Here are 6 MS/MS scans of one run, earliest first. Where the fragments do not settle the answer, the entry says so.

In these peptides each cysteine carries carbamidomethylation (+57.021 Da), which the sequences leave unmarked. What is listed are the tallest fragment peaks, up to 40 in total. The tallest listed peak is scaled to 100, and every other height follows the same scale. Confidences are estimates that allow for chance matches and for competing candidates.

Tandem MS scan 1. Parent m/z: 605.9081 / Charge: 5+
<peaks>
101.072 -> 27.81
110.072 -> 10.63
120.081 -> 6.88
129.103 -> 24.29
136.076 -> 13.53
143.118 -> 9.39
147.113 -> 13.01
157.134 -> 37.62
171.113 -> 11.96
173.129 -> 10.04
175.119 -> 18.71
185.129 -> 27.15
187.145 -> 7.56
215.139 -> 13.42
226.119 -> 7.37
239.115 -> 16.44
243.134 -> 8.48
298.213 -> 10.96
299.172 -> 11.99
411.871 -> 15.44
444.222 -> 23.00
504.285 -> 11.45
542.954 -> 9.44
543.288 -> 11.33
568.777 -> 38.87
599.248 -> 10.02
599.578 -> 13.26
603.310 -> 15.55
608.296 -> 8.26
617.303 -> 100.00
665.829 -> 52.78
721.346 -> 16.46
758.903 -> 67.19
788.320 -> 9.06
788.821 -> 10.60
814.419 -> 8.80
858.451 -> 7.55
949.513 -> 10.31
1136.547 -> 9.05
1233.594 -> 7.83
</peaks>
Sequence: ALIESLNQKPQTAGDQPPPTDTTHATHR at M+1 [0.55] or another sequence or form [0.45]
Peaks accounted for:
y1 175.119
y10 1136.547
y10^2 568.777
y11 1233.594
y11^2 617.303
y11^3 411.871
y12^2 665.829
y12^3 444.222
b2 185.129
b3 298.213
y5-18 603.310
y11-18^2 608.296
y13-17^2 721.346
a2 157.134
internal IE-28 215.139
internal PQ 226.119
internal TH 239.115
internal IE 243.134
imm(Q) 101.072
imm(H) 110.072

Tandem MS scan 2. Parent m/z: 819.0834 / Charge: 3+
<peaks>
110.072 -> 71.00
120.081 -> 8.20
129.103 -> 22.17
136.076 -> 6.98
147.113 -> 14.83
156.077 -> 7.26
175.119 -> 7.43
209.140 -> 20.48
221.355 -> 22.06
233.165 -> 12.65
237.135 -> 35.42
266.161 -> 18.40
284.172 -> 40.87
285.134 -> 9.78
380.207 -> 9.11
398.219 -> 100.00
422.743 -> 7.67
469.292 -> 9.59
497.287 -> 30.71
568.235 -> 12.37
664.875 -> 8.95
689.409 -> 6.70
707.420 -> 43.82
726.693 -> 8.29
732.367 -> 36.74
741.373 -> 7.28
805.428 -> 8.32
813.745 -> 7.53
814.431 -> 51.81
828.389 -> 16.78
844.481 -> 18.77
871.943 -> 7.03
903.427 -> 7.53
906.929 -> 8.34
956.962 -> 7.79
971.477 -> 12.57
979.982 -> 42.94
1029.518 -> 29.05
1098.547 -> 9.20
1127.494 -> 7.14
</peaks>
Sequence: LFHVSEDPSDLNEKHPNLVHK [0.90]
Peaks accounted for:
y1 147.113
y2 284.172
y6 707.420
y7 844.481
y7^2 422.743
y11^2 664.875
y14^2 814.431
y15^2 871.943
y17^2 979.982
y18^2 1029.518
y19^3 732.367
b3 398.219
b4 497.287
b7 828.389
b10 1127.494
y1-18 129.103
y2-18 266.161
y14-18^2 805.428
b3-18 380.207
a2 233.165
a4 469.292
internal HV-28 209.140
internal HV 237.135
internal FH 285.134
imm(H) 110.072
imm(F) 120.081

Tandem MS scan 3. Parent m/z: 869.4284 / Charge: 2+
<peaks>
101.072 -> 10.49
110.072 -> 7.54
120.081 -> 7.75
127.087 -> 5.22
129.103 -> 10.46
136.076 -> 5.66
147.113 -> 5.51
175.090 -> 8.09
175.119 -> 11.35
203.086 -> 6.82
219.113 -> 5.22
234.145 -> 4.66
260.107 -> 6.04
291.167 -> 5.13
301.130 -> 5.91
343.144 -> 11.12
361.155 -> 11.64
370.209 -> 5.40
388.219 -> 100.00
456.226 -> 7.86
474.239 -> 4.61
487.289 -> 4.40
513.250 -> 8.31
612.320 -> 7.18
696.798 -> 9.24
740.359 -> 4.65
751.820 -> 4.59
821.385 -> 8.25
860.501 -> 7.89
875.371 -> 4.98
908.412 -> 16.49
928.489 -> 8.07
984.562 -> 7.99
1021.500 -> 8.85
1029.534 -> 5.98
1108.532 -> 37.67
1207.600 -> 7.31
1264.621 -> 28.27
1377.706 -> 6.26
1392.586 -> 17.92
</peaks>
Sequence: AMGTLGVSLSSCSVPGSK [0.99]
Peaks accounted for:
y1 147.113
y2 234.145
y3 291.167
y4 388.219
y5 487.289
y8 821.385
y9 908.412
y10 1021.500
y11 1108.532
y12 1207.600
y13 1264.621
y14 1377.706
b2 203.086
b3 260.107
b4 361.155
b5 474.239
y1-18 129.103
y4-18 370.209
b4-18 343.144
b5-18 456.226
b6-18 513.250
b7-18 612.320
a2 175.090

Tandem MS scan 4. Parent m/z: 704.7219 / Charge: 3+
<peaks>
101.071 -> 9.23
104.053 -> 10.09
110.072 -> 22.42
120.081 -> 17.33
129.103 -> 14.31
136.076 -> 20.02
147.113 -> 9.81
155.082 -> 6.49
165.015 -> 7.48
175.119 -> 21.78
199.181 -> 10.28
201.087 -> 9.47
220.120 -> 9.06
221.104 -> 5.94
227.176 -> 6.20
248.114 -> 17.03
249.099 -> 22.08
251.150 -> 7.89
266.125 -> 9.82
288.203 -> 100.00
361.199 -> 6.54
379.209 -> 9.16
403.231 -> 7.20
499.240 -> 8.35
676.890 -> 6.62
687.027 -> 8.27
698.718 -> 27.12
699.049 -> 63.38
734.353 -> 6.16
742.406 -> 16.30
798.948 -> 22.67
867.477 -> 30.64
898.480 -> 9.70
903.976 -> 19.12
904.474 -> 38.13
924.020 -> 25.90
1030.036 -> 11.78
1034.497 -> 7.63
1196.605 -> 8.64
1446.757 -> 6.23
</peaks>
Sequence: QHLHLMVQLLRPQDDIR [0.99]
Peaks accounted for:
y1 175.119
y2 288.203
y3 403.231
y11^2 676.890
y12^2 742.406
y13^2 798.948
y14^2 867.477
y15^2 924.020
b2 266.125
b3 379.209
b2-18 248.114
b2-17 249.099
b3-18 361.199
b4-17 499.240
b15-18^2 903.976
b15-17^2 904.474
a1 101.071
precursor-18^3 698.718
precursor-17^3 699.049
internal LL-28 199.181
internal LL 227.176
internal HL 251.150
imm(M) 104.053
imm(H) 110.072

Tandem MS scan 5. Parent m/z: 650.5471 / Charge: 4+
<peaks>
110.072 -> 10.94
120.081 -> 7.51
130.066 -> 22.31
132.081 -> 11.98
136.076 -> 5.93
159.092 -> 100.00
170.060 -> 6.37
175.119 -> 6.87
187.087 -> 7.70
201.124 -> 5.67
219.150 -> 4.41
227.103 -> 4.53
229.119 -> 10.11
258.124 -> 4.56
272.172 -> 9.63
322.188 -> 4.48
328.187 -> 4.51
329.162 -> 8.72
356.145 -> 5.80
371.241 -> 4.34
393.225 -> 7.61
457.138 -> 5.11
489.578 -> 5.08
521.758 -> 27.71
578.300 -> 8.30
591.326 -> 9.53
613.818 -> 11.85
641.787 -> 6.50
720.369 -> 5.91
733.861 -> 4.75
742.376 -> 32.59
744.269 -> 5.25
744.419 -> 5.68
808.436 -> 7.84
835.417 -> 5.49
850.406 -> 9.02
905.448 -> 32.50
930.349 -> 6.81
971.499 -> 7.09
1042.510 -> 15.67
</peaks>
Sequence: DGPEETDWWWAALHGQEGYVPR [0.99]
Peaks accounted for:
y1 175.119
y2 272.172
y3 371.241
y5 591.326
y6 720.369
y8 905.448
y9 1042.510
y9^2 521.758
y10^2 578.300
y11^2 613.818
y13^2 742.376
y14^2 835.417
b7 744.269
b8 930.349
y13-17^2 733.861
internal PE 227.103
internal WA 258.124
internal ALH 322.188
internal WAA 329.162
internal PEE 356.145
internal AALH 393.225
imm(H) 110.072
imm(Y) 136.076
imm(W) 159.092

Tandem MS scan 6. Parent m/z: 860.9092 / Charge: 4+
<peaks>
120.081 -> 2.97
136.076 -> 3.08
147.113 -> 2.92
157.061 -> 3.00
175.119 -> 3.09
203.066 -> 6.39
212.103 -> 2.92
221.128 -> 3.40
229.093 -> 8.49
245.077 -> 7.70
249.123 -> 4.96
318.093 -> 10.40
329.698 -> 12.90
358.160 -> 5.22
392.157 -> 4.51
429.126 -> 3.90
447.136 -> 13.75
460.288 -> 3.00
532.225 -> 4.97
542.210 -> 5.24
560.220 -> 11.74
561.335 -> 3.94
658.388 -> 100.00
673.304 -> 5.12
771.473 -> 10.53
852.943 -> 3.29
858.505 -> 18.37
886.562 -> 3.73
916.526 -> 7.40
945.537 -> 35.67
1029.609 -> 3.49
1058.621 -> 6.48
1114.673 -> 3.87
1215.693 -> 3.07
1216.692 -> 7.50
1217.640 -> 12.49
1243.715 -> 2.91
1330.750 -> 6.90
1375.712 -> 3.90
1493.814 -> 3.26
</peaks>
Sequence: SDDELLDDFFHDQSTATSQAGTLSSIPTALTR at M+1 [0.90]
Peaks accounted for:
y1 175.119
y4 460.288
y5 561.335
y6 658.388
y6^2 329.698
y7 771.473
y8 858.505
y9 945.537
y10 1058.621
y12 1216.692
b2 203.066
b3 318.093
b4 447.136
b5 560.220
b6 673.304
b4-18 429.126
b5-18 542.210
a5 532.225
internal DE 245.077
internal DEL 358.160
imm(F) 120.081

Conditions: Origin (species): Homo sapiens. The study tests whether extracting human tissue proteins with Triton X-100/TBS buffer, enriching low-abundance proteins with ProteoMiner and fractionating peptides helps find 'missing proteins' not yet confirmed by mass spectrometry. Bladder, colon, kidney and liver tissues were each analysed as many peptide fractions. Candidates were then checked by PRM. Conditions of this sample: material: bladder tissue; method: LC-MS/MS, Q Exactive HF. The peptides come from proteins digested with trypsin. Tandem mass spectra were obtained by HCD.